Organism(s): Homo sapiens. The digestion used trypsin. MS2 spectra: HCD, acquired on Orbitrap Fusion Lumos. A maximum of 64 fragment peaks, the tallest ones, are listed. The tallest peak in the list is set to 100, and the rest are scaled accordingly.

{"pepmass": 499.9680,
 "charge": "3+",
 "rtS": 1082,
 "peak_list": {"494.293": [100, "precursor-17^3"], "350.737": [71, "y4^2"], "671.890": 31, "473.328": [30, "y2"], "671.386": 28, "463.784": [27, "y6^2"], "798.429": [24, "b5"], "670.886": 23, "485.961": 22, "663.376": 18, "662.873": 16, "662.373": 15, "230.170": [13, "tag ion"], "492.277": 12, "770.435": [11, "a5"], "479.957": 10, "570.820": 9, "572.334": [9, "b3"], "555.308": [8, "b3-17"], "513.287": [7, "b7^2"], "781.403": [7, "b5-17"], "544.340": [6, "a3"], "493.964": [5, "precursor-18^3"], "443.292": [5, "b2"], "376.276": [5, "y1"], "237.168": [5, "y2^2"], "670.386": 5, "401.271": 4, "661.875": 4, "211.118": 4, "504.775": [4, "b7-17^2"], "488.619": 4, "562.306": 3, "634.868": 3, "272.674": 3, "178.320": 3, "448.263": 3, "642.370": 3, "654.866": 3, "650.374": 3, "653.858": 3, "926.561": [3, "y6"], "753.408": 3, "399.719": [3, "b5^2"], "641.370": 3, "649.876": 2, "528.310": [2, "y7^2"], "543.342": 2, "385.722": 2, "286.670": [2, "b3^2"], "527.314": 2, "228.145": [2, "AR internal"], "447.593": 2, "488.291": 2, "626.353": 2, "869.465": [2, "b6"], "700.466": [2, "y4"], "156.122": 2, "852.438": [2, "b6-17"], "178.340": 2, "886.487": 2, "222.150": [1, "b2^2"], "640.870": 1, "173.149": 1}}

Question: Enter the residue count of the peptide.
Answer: It has 9 residues.

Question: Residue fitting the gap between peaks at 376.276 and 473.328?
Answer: Between the peaks lies a gap of 97.052, matching proline (P), for which the residue mass is 97.053.

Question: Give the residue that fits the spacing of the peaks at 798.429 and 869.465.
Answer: The observed gap, 71.036, agrees with the residue mass of alanine (A), 71.037.

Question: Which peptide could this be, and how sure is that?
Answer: [+229.1629]-GREPEARPK[+229.1629] (near certain)